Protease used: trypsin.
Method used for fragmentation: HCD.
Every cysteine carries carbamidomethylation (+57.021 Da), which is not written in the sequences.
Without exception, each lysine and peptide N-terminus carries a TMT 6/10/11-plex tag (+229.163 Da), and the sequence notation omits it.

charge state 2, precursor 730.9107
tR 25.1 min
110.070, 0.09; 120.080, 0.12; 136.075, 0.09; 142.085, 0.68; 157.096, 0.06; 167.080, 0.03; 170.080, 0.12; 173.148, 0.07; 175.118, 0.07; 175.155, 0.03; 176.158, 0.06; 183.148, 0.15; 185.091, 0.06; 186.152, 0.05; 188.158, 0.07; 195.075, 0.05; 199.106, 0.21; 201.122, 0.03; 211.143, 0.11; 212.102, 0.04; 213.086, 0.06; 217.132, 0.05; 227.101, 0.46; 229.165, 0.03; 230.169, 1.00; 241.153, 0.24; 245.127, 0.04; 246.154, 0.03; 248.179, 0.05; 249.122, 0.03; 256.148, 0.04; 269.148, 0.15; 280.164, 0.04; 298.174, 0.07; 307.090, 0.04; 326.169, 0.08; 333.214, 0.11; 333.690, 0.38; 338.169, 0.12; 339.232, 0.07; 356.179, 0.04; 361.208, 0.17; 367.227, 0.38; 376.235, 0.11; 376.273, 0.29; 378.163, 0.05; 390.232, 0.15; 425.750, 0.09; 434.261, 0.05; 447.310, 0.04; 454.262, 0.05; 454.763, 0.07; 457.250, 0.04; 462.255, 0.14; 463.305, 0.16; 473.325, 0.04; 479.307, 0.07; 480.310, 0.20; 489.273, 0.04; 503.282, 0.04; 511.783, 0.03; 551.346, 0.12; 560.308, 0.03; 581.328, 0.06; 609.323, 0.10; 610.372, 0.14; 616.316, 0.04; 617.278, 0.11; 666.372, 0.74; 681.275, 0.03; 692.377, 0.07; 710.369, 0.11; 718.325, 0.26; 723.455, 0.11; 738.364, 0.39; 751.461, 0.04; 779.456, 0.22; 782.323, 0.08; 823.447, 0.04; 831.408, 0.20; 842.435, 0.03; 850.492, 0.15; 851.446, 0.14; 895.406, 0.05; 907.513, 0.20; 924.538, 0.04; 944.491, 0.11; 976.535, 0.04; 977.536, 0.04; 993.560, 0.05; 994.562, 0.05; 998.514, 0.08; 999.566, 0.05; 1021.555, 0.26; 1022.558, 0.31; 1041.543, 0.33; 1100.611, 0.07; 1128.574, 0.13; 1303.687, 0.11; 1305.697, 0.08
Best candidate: MTFELFSK
Probability: 0.99
Mods: only the fixed ones | Monoisotopic mass: 1459.8151 Da | Precursor mass error: -5.6 ppm | Measured neutral mass: 1459.807 Da | Stretches of unproven order: none
Identified fragments: whole tag (230.169), b4 (738.364), y1 (376.273), b1 (361.208), y2 (463.305), b5 (851.446), b2 (462.255), y3 (610.372), immonium F (120.080), a4 (710.369), a1 (333.214), y4 (723.455), b3 (609.323), b6 (998.514), y7 (1100.611), a3 (581.328), y6 (999.566), a2 (434.261), a5 (823.447)